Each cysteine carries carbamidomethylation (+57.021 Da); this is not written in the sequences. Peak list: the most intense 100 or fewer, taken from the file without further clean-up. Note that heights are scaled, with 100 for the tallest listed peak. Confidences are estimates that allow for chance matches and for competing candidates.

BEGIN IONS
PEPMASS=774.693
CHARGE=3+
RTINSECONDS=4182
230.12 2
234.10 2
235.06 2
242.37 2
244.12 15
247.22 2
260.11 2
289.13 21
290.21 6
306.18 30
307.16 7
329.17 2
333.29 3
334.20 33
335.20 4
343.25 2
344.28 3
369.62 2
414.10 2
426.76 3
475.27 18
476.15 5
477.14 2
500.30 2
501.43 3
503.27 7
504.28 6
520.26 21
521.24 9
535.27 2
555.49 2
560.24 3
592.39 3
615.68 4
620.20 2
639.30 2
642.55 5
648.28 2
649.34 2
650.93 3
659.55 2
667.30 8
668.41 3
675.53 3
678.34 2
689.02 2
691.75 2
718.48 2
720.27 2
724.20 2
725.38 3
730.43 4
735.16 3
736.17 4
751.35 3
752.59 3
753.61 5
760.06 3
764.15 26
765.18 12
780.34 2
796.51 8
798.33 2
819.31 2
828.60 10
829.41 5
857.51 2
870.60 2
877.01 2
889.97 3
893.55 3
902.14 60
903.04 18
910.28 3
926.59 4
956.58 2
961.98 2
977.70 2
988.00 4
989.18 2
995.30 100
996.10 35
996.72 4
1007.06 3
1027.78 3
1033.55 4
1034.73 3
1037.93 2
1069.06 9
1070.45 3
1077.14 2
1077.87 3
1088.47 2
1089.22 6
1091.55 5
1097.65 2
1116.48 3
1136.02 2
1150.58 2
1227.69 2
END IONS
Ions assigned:
- y16^2, 995.30
- y15^2, 902.14
- b2, 334.20
- a2, 306.18
- y13^2, 764.15
- b3, 520.26
- y14^2, 828.60
- b3 M+1, 521.24
- b5, 796.51
- b4, 667.30
- y6, 730.43
- b4 M+1, 668.41
- y5, 659.55
- b4-H2O, 649.34
Interpretation: WFWFEGNFADYEANKIER, very likely, 90%
Modified residues: none; Elemental formula: C111H144N26O30; Theoretical neutral mass: 2321.0542 Da; Explained intensity: 47%; Backbone bonds with an ion: 6 of 17; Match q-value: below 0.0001; Protein's organism: Cutibacterium granulosum; Stretches of unproven order: W1-F2, G6-E12, N14-R18

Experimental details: Derived from Cutibacterium granulosum DSM 20700. Cleaved with trypsin. Precursors were fragmented using CID; instrument: Orbitrap Fusion Lumos. Low-resolution MS/MS; allow 0.5 m/z on fragment masses.